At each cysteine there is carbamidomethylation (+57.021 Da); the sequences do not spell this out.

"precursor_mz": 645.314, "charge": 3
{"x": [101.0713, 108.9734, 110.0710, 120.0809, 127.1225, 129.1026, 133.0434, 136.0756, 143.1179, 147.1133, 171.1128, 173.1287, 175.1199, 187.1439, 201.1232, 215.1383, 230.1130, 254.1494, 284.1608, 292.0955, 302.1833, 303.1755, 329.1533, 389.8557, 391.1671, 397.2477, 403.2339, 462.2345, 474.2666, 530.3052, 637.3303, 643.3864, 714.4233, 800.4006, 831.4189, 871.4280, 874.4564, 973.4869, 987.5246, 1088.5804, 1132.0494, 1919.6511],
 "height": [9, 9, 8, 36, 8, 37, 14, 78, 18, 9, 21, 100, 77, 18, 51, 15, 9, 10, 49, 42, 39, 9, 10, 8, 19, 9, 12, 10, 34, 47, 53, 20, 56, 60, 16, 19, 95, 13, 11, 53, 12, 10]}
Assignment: SGM(ox)VVGLGTGSTAYYAVER
Confidence: 90%
Modified residues: oxidation on M3; Formula: C83H132N22O29S; Calculated monoisotopic mass: 1932.9251 Da; Bonds covered: 8 of 18; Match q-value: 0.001; Organism: Phaeodactylum tricornutum; Neutral mass: 1932.920 Da; Residues whose order the peaks leave open: S1-M3, V5-T12, V17-E18
Peaks accounted for:
m/z 136.0756: Y immonium
m/z 175.1199: y1
m/z 800.4006: y6
m/z 637.3303: y5
m/z 292.0955: b3
m/z 474.2666: y4
m/z 391.1671: b4
m/z 871.4280: y7
m/z 403.2339: y3

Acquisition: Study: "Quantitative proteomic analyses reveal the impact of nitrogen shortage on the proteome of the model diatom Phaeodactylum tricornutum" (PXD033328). This sample is of Phaeodactylum tricornutum origin. Digestion enzyme: trypsin. Instrument: Q Exactive HF (fragmentation by HCD).